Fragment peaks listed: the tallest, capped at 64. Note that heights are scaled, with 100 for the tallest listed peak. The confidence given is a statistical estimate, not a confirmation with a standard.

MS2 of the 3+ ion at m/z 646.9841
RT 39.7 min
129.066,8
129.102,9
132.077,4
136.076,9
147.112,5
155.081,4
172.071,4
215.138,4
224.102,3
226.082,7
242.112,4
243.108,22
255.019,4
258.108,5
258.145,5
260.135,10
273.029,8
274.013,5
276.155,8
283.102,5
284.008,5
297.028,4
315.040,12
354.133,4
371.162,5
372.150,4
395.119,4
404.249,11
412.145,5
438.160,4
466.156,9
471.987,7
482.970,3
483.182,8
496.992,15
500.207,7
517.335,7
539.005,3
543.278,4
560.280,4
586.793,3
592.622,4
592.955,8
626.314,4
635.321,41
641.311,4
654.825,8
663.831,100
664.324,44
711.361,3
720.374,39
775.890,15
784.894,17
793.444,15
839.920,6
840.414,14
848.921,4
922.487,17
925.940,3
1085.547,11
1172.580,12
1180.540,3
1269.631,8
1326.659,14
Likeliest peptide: AGNQEIGPSYEEFLKEK - confident, 99%
Mods: none
Formula: C86H131N21O30
Theoretical neutral mass: 1937.9371 Da
Error: -3.4 ppm
From protein: Centrosomal AT-AC splicing factor (CENATAC, Q86UT8)
Protein positions: 253-269
Protein's organism: Homo sapiens
Assignments:
129.066,8 "b2"
129.102,9 "y1-H2O"
132.077,4 "none"
136.076,9 "imm. Y"
147.112,5 "y1"
155.081,4 "internal GP"
172.071,4 "internal GN"
215.138,4 "none"
224.102,3 "internal GPS-H2O"
226.082,7 "b3-NH3"
242.112,4 "internal GPS"
243.108,22 "b3"
255.019,4 "none"
258.108,5 "internal QE"
258.145,5 "y2-H2O"
260.135,10 "none"
273.029,8 "none"
274.013,5 "none"
276.155,8 "y2"
283.102,5 "none"
284.008,5 "none"
297.028,4 "none"
315.040,12 "none"
354.133,4 "none"
371.162,5 "b4"
372.150,4 "internal NQE"
395.119,4 "none"
404.249,11 "y3"
412.145,5 "none"
438.160,4 "none"
466.156,9 "none"
471.987,7 "none"
482.970,3 "none"
483.182,8 "b5-NH3"
496.992,15 "none"
500.207,7 "b5"
517.335,7 "y4"
539.005,3 "none"
543.278,4 "y8++"
560.280,4 "none"
586.793,3 "y9++"
592.622,4 "none"
592.955,8 "none"
626.314,4 "y10-H2O++"
635.321,41 "y10++"
641.311,4 "p-NH3+++"
654.825,8 "y11-H2O++"
663.831,100 "y11++"
664.324,44 "none"
711.361,3 "y12-H2O++"
720.374,39 "y12++"
775.890,15 "y13-H2O++"
784.894,17 "y13++"
793.444,15 "y6"
839.920,6 "y14-H2O++"
840.414,14 "y14-NH3++"
848.921,4 "y14++"
922.487,17 "y7"
925.940,3 "y16-NH3++"
1085.547,11 "y8"
1172.580,12 "y9"
1180.540,3 "none"
1269.631,8 "y10"
1326.659,14 "y11"

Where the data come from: Sample origin: Homo sapiens. Fragment ions were generated by HCD.